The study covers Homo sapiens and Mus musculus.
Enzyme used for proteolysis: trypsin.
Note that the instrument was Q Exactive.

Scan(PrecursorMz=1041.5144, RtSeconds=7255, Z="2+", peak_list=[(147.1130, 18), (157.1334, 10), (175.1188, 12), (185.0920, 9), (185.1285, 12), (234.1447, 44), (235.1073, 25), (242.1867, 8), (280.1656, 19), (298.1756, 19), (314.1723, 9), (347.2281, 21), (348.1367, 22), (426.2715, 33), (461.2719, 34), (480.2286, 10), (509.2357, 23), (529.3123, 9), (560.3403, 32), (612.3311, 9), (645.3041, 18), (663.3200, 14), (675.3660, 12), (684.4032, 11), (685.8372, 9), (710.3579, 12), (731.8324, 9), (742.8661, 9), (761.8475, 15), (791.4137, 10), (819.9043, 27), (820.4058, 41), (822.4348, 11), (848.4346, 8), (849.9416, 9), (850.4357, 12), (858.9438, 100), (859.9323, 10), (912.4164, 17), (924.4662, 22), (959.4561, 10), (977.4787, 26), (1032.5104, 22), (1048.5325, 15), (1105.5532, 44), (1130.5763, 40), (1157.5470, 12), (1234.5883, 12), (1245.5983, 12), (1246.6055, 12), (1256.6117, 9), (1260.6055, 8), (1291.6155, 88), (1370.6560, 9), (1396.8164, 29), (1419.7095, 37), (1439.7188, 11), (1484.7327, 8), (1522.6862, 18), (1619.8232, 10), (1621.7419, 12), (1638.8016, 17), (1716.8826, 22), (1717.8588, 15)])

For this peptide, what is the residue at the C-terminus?
The residue is lysine (K).

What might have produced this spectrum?
1) FSMPSLKGEGPEFDVNLSK (firm, 99%)

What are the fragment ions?
858.9438 [y16^2+]; 1291.6155 [y12]; 234.1447 [y2]; 1105.5532 [y10]; 1419.7095 [y13]; 461.2719 [y4]; 426.2715 [internal PSLK]; 560.3403 [y5]; 977.4787 [b9]; 235.1073 [b2]; 509.2357 [b10-17^2+]; 924.4662 [y17^2+]; 1716.8826 [y16]; 348.1367 [b3-18]; 1032.5104 [parent-18^2+]; 347.2281 [y3]; 298.1756 [internal PSL]; 280.1656 [internal PSL-18]; 147.1130 [y1]; 1522.6862 [b14]; 645.3041 [b6-18]; 1048.5325 [y9]; 761.8475 [b14^2+]; 663.3200 [b6]; 675.3660 [y6]; 850.4357 [y16-17^2+]; 710.3579 [y13^2+]; 1234.5883 [y11]; 1621.7419 [b15]; 822.4348 [y7]; 1619.8232 [y15]; 791.4137 [b7]; 959.4561 [b9-18]; 185.0920 [internal PS]; 612.3311 [internal PSLKGE]; 849.9416 [y16-18^2+]; 242.1867 [internal LK]; 848.4346 [b8]; 1260.6055 [b12]